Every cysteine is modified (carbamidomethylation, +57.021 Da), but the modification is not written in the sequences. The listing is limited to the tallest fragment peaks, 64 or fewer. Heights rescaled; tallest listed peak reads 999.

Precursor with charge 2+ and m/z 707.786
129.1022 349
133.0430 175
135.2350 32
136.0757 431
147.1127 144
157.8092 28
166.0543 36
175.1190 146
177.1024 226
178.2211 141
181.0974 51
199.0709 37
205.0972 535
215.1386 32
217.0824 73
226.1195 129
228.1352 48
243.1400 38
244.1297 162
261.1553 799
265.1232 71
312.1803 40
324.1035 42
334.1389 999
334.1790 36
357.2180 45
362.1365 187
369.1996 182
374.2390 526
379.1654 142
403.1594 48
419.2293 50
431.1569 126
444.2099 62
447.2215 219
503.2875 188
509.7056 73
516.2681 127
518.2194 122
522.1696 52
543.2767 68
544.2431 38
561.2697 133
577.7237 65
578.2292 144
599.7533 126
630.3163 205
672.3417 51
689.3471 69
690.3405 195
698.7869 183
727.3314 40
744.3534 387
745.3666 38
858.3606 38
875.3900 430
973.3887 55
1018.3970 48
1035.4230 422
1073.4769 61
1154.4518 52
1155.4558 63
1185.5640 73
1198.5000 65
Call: ESYCMNNFGHR (firm)
Molecular formula: C58H83N19O19S2
Matched intensity: 36%
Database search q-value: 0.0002
Measured neutral mass: 1413.557 Da
Residues the ladder does not order: E1-S2
Labelled peaks: Imm-C(cam) 133.04, Imm-Y 136.08, y1 175.12, b2-H2O 199.07, b2 217.08, y2 312.18, b3-H2O 362.14, y3 369.20, y8-NH3 2+ 509.71, y4 516.27, y8 2+ 518.22, b4-H2O 522.17, y9 2+ 599.75, y5 630.32, precursor-H2O 2+ 698.79, y6-NH3 727.33, y6 744.35, y6 13C 745.37, y7-NH3 858.36, y7 875.39, y8-NH3 1018.40, y8 1035.42, y9 1198.50

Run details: Sample conditions: run type: standard; material: synthetic tryptic peptide pool. Instrument and fragmentation method: Orbitrap Fusion ETD, HCD. The peptides are synthetic standards.